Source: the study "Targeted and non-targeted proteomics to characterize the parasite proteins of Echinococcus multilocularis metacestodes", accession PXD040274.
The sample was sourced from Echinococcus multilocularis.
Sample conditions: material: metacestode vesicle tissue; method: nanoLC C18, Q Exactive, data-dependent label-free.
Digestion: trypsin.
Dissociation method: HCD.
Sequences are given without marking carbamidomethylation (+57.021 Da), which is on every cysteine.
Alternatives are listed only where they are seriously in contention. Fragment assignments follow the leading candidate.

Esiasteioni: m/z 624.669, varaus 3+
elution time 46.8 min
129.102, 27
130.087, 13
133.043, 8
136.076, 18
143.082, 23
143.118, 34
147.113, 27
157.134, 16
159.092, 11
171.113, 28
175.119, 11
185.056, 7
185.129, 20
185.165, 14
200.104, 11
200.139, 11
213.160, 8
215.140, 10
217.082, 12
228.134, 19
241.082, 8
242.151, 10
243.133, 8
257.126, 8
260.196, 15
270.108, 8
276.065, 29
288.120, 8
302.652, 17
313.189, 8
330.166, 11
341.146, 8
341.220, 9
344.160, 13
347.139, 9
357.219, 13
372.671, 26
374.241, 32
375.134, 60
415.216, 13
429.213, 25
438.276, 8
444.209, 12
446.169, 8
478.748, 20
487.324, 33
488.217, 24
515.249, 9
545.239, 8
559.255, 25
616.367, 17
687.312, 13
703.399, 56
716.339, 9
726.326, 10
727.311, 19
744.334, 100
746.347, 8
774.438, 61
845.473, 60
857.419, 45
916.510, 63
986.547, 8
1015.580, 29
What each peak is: {"744.33": "b7", "916.51": "y9", "774.44": "y7", "375.13": "b3", "845.47": "y8", "703.40": "y6", "857.42": "b8", "143.12": "internal GI-CO", "487.32": "y4", "374.24": "y3", "1015.58": "y10", "276.07": "b2", "171.11": "internal GI", "147.11": "y1", "129.10": "y1-H2O", "559.26": "b5", "488.22": "b4", "143.08": "internal AA", "185.13": "internal IA", "228.13": "internal LN", "727.31": "b7-NH3", "616.37": "y5", "157.13": "internal IA-CO", "260.20": "y2", "185.17": "internal VI-CO", "130.09": "y1-NH3", "687.31": "b6", "444.21": "internal SELN", "217.08": "internal SE", "200.14": "internal LN-CO", "200.10": "internal AQ", "330.17": "internal SEL", "242.15": "internal VAA", "215.14": "internal EL-CO", "726.33": "b7-H2O", "716.34": "a7", "341.22": "internal LNI", "347.14": "a3", "133.04": "a1", "213.16": "internal VI", "270.11": "internal ASE-H2O", "313.19": "internal IAQ", "243.13": "internal EL", "257.13": "internal AQG", "288.12": "internal ASE"}
Interpretation: CDVIAQGIVAAASELNIK (confidence 0.99)
Modifications: only the fixed ones
Formula: C80H138N22O27S
Calculated mass: 1870.9822 Da
Stretches of unproven order: C1-D2